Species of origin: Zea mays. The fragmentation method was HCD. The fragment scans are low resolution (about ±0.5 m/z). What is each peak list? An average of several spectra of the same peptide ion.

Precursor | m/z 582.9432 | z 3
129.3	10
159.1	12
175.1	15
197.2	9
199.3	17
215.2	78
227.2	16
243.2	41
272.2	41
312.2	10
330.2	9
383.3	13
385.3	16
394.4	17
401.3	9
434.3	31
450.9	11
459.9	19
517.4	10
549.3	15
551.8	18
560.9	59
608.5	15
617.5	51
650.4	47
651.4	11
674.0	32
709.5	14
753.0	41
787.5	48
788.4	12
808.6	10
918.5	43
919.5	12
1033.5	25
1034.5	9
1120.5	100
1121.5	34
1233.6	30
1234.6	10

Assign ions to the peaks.
175.1: y1; 434.3: y3; 549.3: y4; 650.4: y5; 787.5: y6; 394.4: y6^2+; 918.5: y7; 459.9: y7^2+; 1033.5: y8; 517.4: y8^2+; 1120.5: y9; 560.9: y9^2+; 1233.6: y10; 617.5: y10^2+; 674.0: y11^2+; 709.5: y12^2+; 753.0: y13^2+; 243.2: b2; 330.2: b3; 401.3: b4; 450.9: y7-18^2+; 551.8: y9-18^2+; 608.5: y10-18^2+; 808.6: y14-18^2+; 312.2: b3-18; 383.3: b4-18; 215.2: a2; 651.4: y5 13C; 788.4: y6 13C; 919.5: y7 13C; 1034.5: y8 13C; 1121.5: y9 13C; 1234.6: y10 13C

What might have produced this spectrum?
{"LESALISDMHTDC[+57.0215]VR": "99%"}